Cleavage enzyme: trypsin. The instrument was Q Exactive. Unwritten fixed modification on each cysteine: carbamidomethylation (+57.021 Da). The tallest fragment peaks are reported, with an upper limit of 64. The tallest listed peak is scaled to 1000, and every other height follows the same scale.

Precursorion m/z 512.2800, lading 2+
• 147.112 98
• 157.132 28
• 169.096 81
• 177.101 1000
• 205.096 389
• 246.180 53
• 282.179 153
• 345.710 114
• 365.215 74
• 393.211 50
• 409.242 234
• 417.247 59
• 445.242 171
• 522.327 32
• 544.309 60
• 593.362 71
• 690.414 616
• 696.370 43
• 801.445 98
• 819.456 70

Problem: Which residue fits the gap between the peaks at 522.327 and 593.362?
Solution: The separation is 71.035, consistent with alanine (A) at residue mass 71.037.

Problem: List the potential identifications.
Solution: GFEPAIYVK
Certainty: 99%
Not ruled out: none in contention

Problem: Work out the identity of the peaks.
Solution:
mz,ion
147.112,y1
246.180,y2
409.242,y3
522.327,y4
593.362,y5
690.414,y6
345.710,y6^2
819.456,y7
205.096,b2
801.445,y7-H2O
177.101,a2
169.096,int(PA)
282.179,int(PAI)
445.242,int(PAIY)
544.309,int(PAIYV)

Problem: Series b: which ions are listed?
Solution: b2.

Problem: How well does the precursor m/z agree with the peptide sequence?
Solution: A theoretical m/z of 512.2791 puts the error at +1.7 ppm.

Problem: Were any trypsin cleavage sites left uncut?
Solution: Zero.